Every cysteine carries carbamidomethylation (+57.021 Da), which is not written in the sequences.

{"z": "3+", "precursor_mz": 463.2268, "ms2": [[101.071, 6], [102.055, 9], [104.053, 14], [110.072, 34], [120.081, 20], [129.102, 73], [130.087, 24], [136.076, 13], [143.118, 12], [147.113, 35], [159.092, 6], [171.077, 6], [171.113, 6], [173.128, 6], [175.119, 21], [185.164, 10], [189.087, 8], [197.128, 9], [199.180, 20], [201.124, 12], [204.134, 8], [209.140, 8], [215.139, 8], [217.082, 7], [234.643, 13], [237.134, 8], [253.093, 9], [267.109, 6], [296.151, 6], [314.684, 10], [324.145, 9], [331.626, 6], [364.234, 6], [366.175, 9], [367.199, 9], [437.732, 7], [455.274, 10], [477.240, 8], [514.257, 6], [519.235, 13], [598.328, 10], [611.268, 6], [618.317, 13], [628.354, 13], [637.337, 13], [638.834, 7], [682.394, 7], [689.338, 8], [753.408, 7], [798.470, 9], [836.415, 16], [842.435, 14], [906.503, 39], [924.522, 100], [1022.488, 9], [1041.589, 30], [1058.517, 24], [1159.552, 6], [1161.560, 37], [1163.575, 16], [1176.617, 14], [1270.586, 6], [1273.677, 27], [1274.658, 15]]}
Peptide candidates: {"VEHWPKEDYGK": "firm"}
PTMs: none
Chemical formula: C64H90N16O19
Monoisotopic mass: 1386.6568 Da
Error: +1.3 ppm
Explained intensity: 29%
Bond coverage: 7 of 10
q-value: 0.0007
Residues the ladder does not order: V1-E2, P5-K6, E7-D8
Peak assignments: {"147.113": "y1", "204.134": "y2", "367.199": "y3", "611.268": "y5", "836.415": "y7", "1022.488": "y8", "1159.552": "y9", "366.175": "b3", "129.102": "y1-18", "130.087": "y1-17", "1270.586": "y10-18", "201.124": "a2", "102.055": "imm. E", "110.072": "imm. H", "136.076": "imm. Y", "159.092": "imm. W"}

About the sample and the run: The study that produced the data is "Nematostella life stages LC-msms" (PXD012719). The sample originates from Nematostella vectensis. The protease used was trypsin. Mass spectrometer: Q Exactive. Charge deconvolution was applied to those fragments whose charge was readable.